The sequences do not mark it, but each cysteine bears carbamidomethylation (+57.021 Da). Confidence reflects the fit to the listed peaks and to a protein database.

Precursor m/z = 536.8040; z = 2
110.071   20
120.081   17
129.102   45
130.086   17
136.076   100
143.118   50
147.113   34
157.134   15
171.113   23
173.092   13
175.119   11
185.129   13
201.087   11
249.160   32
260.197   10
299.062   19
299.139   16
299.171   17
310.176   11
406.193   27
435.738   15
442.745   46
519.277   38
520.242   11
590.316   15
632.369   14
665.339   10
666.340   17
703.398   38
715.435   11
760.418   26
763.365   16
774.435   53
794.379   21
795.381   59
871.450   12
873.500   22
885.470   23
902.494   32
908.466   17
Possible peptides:
  LAQGISQLDK (0.95)
Molecular formula: C46H81N13O16 | Precursor mass error: +1.0 ppm | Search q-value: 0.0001 | Protein match: Conserved oligomeric Golgi complex subunit 5 (Cog5, Q8C0L8) | Location: 64-73 | Protein's organism: Mus musculus | Order not fixed by the main ion series: L1-A2, S6-D9
Marked peaks:
mz,ion
129.102,y1-H2O
130.086,y1-NH3
147.113,y1
157.134,a2
185.129,b2
299.171,internal QGI
435.738,y8-H2O²⁺
590.316,y5
703.398,y6
760.418,y7
871.450,y8-NH3

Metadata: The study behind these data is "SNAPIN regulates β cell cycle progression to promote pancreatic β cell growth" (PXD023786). organism=Mus musculus. Sample conditions: strain: Min6; material: pancreatic beta cell line cells; treatment: anti-Flag pull-down; extract: Flag immunoprecipitation eluate. The peptides result from digestion with trypsin. The mass spectrometer used was Orbitrap Fusion Lumos, with HCD as the fragmentation method.